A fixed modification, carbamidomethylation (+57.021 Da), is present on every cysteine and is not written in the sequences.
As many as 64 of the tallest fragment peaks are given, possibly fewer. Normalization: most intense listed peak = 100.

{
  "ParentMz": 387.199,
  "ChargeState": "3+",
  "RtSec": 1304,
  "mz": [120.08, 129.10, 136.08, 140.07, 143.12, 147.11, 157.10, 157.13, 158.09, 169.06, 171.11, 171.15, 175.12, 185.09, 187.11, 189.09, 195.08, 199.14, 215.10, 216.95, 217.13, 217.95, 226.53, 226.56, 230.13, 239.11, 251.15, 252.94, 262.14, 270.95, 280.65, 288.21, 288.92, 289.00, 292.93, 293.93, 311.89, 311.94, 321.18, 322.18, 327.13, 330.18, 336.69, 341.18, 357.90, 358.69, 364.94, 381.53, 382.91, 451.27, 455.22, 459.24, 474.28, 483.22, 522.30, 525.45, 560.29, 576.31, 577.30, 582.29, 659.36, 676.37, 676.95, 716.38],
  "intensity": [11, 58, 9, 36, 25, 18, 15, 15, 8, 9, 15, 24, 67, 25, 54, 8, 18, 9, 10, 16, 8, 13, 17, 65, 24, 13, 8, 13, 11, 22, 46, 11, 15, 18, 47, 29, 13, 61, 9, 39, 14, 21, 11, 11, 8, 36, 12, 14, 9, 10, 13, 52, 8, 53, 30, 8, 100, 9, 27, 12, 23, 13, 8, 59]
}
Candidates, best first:
1) QTDVGVTHFR | 99%
Modified residues: none
Elemental formula: C50H78N16O16
Calculated monoisotopic mass: 1158.5782 Da
Share of listed intensity explained: 39%
Backbone bonds with an ion: 6 of 9
Precursor neutral mass: 1158.575 Da
Annotated peaks: y1 = 175.12, y2 = 322.18, y3 = 459.24, y3++ = 230.13, y4 = 560.29, y4++ = 280.65, y5 = 659.36, y5++ = 330.18, y6 = 716.38, y6++ = 358.69, y1-NH3 = 158.09, y5-H2O++ = 321.18, b3-H2O = 327.13, b5-H2O = 483.22, b6-H2O = 582.29, imm. F = 120.08

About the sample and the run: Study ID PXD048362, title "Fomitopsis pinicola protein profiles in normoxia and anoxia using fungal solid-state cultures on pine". Sample organism: Fomitopsis pinicola. Digestion protease: trypsin. The instrument in this experiment was Orbitrap Exploris 480.